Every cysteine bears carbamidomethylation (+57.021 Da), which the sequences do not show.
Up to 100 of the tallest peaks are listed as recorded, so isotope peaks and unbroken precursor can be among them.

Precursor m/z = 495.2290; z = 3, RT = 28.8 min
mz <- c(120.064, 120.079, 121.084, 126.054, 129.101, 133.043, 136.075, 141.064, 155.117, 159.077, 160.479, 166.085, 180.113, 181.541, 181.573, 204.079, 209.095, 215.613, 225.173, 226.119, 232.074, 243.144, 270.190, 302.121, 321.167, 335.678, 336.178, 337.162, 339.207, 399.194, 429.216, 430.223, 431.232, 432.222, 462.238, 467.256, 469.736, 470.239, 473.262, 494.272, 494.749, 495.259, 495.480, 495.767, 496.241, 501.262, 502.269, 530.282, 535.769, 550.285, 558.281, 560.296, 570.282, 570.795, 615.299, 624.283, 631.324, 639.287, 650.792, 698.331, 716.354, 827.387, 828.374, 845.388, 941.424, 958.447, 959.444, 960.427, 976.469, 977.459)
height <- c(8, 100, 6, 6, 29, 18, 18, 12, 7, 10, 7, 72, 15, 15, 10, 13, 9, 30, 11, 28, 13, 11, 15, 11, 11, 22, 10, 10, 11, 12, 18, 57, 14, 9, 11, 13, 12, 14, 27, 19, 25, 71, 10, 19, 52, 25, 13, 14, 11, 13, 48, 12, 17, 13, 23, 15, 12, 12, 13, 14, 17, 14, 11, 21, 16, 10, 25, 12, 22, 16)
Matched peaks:
166.085,y1 +F
639.287,y5
270.190,b2 +RL
430.223,b3 +C
215.613,b3²⁺
501.262,b4 +A
558.281,b5 +G
716.354,b7 +TG
845.388,b8 +E
959.444,b9 +N
624.283,b11²⁺ +KC
321.167,b6-H2O²⁺
698.331,b7-H2O
827.387,b8-H2O
828.374,b8-NH3
941.424,b9-H2O
650.792,b12-H2O²⁺
473.262,a4
530.282,a5
141.064,GT-H2O internal
159.077,GT internal
204.079,CA-CO internal
232.074,CA internal
243.144,NK internal
120.079,imm F
133.043,imm C(cam)
121.084,imm F 13C
502.269,b4 13C
Candidate: RLCAGTGENKCAF
ID confidence: confident
Modified residues: only the fixed ones
Elemental formula: C60H98N20O20S2
Monoisotopic mass: 1482.6708 Da
Share of listed intensity explained: 49%
Cleavages seen: 9 of 12
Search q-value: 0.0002
Protein's organism: Homo sapiens
Stretches of unproven order: R1-L2, T6-G7, K10-C11

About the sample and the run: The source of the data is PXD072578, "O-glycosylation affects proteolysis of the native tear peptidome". Sample: Homo sapiens. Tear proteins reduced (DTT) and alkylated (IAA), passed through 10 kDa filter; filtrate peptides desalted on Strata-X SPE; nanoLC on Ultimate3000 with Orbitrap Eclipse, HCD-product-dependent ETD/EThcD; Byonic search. Conditions of this sample: material: tear fluid; extract: endogenous peptides (10 kDa filtrate). Protease digestion: not performed. Which instrument and fragmentation? Orbitrap Eclipse and HCD.